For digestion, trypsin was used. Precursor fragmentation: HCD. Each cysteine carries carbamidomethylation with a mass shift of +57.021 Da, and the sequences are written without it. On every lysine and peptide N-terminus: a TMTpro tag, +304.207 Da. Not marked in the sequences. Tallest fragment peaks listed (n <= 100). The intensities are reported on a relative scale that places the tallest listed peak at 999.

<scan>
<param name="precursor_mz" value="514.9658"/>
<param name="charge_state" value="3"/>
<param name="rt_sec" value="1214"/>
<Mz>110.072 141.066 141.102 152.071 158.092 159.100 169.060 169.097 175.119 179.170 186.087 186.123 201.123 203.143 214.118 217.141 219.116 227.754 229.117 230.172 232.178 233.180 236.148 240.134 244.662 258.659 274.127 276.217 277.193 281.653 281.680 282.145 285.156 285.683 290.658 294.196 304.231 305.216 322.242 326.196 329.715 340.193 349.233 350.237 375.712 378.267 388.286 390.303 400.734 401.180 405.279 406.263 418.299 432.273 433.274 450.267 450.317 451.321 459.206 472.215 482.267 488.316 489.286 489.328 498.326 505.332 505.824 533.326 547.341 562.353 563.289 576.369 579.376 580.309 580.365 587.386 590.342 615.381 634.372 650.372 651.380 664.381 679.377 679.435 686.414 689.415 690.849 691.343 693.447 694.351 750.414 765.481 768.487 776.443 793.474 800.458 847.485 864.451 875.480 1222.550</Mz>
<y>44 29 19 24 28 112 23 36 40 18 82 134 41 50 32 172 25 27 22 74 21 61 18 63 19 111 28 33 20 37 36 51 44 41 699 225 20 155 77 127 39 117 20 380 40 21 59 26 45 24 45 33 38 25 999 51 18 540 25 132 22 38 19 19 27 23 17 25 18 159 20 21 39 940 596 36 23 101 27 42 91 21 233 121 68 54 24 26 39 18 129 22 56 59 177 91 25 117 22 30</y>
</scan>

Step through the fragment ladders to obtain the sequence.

Taking the precursor at m/z 514.9658 with its charge of 3+, we get a neutral mass of 1541.876 Da.

y ladder as read from the C-terminus, with water plus a proton (19.018) as the base:
y1 451.321: +432.303 = K(+304.21)
y2 580.365: +129.044 = E
y3 679.435: +99.070 = V
y4 793.474: +114.039 = N
Delta (MH+ - last y): 749.41 = an unassigned stretch

b ions in order from the N-terminus, measured from a proton (1.007):
b1 433.274: +432.267 = Q with the terminal +304.21
b2 580.309: +147.035 = M(+15.99)
b3 679.377: +99.068 = V
b4 750.414: +71.037 = A
b5 864.451: +114.037 = N
Taking water and the last b ion from MH+ leaves 660.42 = an unassigned stretch

With a calculated mass of 1541.873 Da, QM(ox)VANVEK is the matched peptide.

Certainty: secure, 99%
Ion assignments:
- 451.32: y1
- 580.37: y2
- 679.44: y3
- 793.47: y4
- 433.27: b1
- 580.31: b2
- 679.38: b3
- 750.41: b4
- 864.45: b5
- 562.35: y2-H2O
- 281.68: y2-H2O^2
- 776.44: y4-NH3
- 847.49: y5-NH3
- 615.38: b3-CH4SO
- 686.41: b4-CH4SO
- 800.46: b5-CH4SO
- 405.28: a1
- 651.38: a3
- 158.09: int AN-CO
- 186.09: int AN
- 186.12: int NV-CO
- 201.12: int VE-CO
- 214.12: int NV
- 229.12: int VE
- 285.16: int VAN
- 305.22: whole tag